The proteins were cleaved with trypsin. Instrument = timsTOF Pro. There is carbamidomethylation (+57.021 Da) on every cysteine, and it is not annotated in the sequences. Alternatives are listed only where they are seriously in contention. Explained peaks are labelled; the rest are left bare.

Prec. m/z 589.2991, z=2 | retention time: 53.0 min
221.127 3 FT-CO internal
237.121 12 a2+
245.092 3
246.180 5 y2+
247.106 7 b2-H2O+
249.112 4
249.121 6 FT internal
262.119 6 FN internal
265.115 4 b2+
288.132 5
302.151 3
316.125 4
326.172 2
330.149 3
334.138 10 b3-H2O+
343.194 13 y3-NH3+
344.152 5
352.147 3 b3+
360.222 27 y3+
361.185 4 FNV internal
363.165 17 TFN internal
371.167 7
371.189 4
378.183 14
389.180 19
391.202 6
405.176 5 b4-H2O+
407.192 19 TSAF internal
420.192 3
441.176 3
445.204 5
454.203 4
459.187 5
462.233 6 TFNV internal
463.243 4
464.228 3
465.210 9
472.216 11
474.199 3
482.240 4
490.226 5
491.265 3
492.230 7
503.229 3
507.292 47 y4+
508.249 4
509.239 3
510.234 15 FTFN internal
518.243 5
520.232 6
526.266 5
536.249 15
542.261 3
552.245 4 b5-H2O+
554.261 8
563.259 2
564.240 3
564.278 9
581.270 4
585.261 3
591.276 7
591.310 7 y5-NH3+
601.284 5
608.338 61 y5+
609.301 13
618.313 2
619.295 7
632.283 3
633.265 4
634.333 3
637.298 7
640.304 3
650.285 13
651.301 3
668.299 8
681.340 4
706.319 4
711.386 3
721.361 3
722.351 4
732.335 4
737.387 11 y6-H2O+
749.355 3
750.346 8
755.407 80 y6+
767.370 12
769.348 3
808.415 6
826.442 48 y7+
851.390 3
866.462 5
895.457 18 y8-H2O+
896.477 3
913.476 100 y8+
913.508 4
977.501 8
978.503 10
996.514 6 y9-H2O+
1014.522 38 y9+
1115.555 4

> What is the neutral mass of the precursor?
Multiplying (m/z − 1.00728) by 2 gives a neutral mass of 1176.584 Da.

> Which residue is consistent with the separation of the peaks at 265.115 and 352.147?
The separation is 87.032, consistent with serine (S) at residue mass 87.032.

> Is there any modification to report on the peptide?
No modifications to list.

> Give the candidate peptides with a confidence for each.
YTSAFTFNVK
P(correct): 0.99
Other candidates: none in contention

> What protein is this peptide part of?
Galactose-specific lectin nattectin-like (LOC109058398, A0A8C1NTK1, Cyprinus carpio), residues 169 to 178.

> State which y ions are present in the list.
y2, y3, y4, y5, y6, y7, y8 and y9.

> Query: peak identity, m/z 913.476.
m/z 913.476: y8+, the last 8 residues (SAFTFNVK), charge 1+.

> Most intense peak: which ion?
m/z 913.476, ion y8+, the last 8 residues (SAFTFNVK), charge 1+.